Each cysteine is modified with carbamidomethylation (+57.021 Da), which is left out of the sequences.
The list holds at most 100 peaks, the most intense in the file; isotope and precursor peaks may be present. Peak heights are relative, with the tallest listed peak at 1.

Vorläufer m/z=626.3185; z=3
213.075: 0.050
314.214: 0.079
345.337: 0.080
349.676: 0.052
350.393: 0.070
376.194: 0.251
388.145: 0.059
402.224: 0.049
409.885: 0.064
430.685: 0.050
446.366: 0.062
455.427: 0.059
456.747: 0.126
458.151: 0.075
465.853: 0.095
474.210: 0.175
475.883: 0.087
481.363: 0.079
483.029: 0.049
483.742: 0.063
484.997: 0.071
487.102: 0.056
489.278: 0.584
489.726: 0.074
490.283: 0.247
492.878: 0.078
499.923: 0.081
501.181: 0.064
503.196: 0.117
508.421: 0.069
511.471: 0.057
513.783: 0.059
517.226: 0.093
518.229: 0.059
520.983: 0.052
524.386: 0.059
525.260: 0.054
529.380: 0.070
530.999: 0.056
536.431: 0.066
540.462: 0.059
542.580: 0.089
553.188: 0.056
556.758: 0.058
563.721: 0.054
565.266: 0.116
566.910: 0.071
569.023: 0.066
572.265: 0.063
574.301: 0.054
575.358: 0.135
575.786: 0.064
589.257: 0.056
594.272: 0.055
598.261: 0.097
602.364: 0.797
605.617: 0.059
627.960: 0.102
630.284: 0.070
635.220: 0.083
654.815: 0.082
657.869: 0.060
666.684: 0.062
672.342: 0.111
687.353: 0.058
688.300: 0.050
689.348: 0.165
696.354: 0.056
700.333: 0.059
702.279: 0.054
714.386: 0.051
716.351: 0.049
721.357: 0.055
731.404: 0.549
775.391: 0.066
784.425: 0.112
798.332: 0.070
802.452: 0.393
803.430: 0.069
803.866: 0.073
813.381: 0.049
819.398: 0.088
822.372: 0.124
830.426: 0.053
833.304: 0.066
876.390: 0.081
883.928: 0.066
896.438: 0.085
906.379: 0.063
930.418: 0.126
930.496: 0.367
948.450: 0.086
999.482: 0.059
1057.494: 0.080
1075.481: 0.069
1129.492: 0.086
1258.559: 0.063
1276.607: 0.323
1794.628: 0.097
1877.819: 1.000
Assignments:
376.194  y3 +SNR
489.278  y4 +I
602.364  y5 +I
731.404  y6 +E
802.452  y7 +A
930.496  y8 +Q
689.348  b6
714.386  y6-NH3
784.425  y7-H2O
456.747  y8-H2O++
716.351  y12-H2O++
672.342  b6-NH3
930.418  b8-NH3
1057.494  b9-H2O
565.266  b10-NH3++
1258.559  b11-NH3
490.283  y4 isotope
Top hit: KIADFNEEQAEIISNR
Reliability: fairly high
Other candidates: none
Modified residues: none; Calculated monoisotopic mass: 1875.9327 Da; Error: +0.5 ppm; Bonds covered: 7 of 15; Source protein: Glutamyl-tRNA reductase 1 (hemA1, A5FLE3); Taxon: Flavobacterium johnsoniae; Observed mass: 1875.934 Da; Stretches of unproven order: K1-N6, S14-R16

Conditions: Sample origin: Flavobacterium johnsoniae. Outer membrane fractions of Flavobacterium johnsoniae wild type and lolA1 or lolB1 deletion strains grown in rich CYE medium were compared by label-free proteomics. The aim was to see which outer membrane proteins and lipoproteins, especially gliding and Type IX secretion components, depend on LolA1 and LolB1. Proteolytic enzyme: trypsin. Instrument for these spectra: timsTOF Pro.